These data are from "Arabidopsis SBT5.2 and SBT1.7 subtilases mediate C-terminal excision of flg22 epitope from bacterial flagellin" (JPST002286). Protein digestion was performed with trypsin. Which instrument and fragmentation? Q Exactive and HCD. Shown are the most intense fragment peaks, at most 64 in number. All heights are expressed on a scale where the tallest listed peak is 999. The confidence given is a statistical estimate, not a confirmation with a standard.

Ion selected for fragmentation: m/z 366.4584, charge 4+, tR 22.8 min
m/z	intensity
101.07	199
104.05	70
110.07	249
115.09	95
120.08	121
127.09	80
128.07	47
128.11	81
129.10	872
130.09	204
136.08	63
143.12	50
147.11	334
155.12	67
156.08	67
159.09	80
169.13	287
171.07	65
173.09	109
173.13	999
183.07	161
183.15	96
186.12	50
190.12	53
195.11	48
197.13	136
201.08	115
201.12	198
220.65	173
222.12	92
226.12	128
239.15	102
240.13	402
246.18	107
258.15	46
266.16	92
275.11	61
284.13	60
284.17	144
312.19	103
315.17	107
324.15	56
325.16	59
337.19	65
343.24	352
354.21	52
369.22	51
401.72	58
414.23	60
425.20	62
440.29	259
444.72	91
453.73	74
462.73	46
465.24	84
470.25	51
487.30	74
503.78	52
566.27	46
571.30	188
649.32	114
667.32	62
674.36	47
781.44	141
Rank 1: TVQKPQPLTWHK (prob. 0.99)
Formula: C68H107N19O17; Neutral mass: 1461.804 Da; Specificity: one end was not made by the enzyme
Fragment ions:
* 101.07 = Q immonium
* 110.07 = H immonium
* 129.10 = y1-H2O+
* 130.09 = y1-NH3+
* 147.11 = y1+
* 159.09 = W immonium
* 173.13 = a2+
* 201.12 = b2+
* 266.16 = y2-H2O+
* 284.17 = y2+
* 312.19 = int(PLT)
* 354.21 = int(QKP)
* 425.20 = int(TWH)
* 470.25 = y3+
* 503.78 = y8++
* 571.30 = y4+
* 781.44 = y6+